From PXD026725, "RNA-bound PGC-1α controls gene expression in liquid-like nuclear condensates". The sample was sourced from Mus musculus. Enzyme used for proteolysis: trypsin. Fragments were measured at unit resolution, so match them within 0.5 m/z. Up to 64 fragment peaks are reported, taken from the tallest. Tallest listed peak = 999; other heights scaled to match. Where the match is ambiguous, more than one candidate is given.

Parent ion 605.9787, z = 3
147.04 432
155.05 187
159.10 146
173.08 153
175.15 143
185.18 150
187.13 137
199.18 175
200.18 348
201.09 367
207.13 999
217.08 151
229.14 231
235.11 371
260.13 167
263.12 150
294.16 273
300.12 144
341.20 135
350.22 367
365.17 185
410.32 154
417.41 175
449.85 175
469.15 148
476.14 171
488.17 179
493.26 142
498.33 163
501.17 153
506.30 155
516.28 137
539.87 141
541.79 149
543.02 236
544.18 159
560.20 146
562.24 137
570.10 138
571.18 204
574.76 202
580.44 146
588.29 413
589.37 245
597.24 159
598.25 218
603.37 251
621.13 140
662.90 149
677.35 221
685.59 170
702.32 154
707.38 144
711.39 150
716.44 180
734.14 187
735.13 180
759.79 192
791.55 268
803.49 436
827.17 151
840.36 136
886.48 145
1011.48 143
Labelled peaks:
- 207.13: a2
- 588.29: y5-H2O
- 235.11: b2
- 350.22: b3
- 294.16: y2
- 791.55: y13++
- 677.35: y11++
- 734.14: y12++
- 365.17: y3
- 217.08: b2-H2O
- 827.17: y14++
- 707.38: y6
- 493.26: y4
- 621.13: y10++
Top hit: YADLLM[Oxidation]EKETLQAKF (99%)
Modifications: oxidation on M6; Formula: C82H130N18O26S; Precursor mass error: +1.0 ppm; Cleavages seen: 9 of 14; Neutral mass: 1814.914 Da; Stretches of unproven order: M6-E9, T10-L11, K14-F15